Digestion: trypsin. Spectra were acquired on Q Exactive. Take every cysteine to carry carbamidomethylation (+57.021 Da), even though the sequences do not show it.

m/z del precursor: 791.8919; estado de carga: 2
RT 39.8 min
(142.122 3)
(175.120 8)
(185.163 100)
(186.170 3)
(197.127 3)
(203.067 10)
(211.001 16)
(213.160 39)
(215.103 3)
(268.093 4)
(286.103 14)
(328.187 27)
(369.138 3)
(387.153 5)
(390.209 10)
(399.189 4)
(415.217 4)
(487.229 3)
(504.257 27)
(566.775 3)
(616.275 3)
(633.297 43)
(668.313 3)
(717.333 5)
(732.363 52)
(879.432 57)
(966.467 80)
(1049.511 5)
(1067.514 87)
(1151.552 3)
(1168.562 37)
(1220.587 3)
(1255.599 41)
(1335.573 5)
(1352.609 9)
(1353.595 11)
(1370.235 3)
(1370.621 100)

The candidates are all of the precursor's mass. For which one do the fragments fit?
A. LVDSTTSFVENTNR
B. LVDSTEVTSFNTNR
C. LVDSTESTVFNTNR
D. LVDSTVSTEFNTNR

A, that is, LVDSTTSFVENTNR. Matched b and y ions: 14 for A, 10 for B, 10 for C and 10 for D.

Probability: 99%
Fragment assignments: [(175.120, "y1+"), (185.163, "a2+"), (203.067, "DS internal"), (213.160, "b2+"), (215.103, "VD internal"), (328.187, "b3+"), (390.209, "y3+"), (415.217, "b4+"), (487.229, "y4-NH3+"), (504.257, "y4+"), (616.275, "y5-NH3+"), (633.297, "y5+"), (732.363, "y6+"), (879.432, "y7+"), (966.467, "y8+"), (1049.511, "y9-H2O+"), (1067.514, "y9+"), (1168.562, "y10+"), (1255.599, "y11+"), (1352.609, "y12-H2O+"), (1353.595, "y12-NH3+"), (1370.621, "y12+")]